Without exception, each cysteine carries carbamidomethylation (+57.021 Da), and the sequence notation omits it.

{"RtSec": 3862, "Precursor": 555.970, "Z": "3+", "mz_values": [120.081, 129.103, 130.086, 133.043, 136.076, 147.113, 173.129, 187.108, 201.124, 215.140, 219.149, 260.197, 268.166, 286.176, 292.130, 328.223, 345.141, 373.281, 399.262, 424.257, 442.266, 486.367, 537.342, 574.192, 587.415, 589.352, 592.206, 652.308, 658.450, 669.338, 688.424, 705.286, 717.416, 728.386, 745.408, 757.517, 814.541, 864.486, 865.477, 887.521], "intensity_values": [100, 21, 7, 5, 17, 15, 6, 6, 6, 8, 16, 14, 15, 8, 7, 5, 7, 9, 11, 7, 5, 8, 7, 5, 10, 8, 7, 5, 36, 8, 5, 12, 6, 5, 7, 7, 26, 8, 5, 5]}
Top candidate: ISCTNEFGVATLLIK (99%)
Modifications: only the fixed ones
Chemical formula: C74H124N18O23S
Bond coverage: 10 of 14
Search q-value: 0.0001
Neutral mass: 1664.888 Da
Residues whose order the peaks leave open: I1-S2, C3-E6
Peak assignments:
imm. F: 120.08
y1-H2O: 129.10
y1-NH3: 130.09
imm. C(cam): 133.04
y1: 147.11
a2: 173.13
b2: 201.12
int(TL): 215.14
y2: 260.20
int(ATL-H2O): 268.17
int(ATL): 286.18
int(TLL): 328.22
int(TNE): 345.14
y3: 373.28
y8-NH3^2: 399.26
y4: 486.37
y5: 587.42
y6: 658.45
b6: 705.29
y7: 757.52
y8: 814.54

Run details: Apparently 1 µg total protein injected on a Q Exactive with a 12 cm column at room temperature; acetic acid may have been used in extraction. Protease for the digest: trypsin. Fragmentation mode: HCD.